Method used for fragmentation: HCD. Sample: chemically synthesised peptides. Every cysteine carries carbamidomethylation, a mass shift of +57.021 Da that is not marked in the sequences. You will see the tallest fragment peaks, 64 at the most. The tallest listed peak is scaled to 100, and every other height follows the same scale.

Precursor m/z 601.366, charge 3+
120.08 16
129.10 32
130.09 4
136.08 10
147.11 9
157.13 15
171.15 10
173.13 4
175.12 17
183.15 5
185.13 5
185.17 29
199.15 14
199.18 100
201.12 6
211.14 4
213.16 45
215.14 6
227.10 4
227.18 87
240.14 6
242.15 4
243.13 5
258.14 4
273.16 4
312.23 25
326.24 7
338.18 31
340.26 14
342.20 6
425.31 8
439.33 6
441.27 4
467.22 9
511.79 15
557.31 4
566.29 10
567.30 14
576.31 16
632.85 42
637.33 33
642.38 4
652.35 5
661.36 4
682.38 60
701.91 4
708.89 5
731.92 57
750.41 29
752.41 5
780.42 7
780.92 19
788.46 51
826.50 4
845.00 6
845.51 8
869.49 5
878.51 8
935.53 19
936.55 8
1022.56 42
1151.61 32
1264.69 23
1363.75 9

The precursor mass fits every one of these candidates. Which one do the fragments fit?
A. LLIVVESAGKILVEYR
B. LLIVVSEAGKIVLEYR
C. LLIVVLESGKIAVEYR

C - LLIVVLESGKIAVEYR. Ion matches (b and y): 14 for A, 13 for B and 22 for C.

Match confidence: 0.99
Fragment ions:
136.08,Y immonium
157.13,int. IA-CO
175.12,y_1
185.13,int. IA
185.17,int. IV-CO
199.18,a_2
213.16,int. IV
215.14,int. LE-CO
227.18,b_2
243.13,int. LE
273.16,int. SGK
312.23,int. IVV
326.24,int. LIV
338.18,y_2
340.26,b_3
342.20,int. VLE
425.31,int. LIVV
439.33,b_4
441.27,int. VVLE
467.22,y_3
511.79,y_9^2
566.29,y_4
567.30,y_10-H2O^2
576.31,y_10^2
632.85,y_11^2
637.33,y_5
682.38,y_12^2
731.92,y_13^2
750.41,y_6
788.46,y_14^2
845.00,y_15^2
845.51,y_15^2 isotope
878.51,y_7
935.53,y_8
1022.56,y_9
1151.61,y_10
1264.69,y_11
1363.75,y_12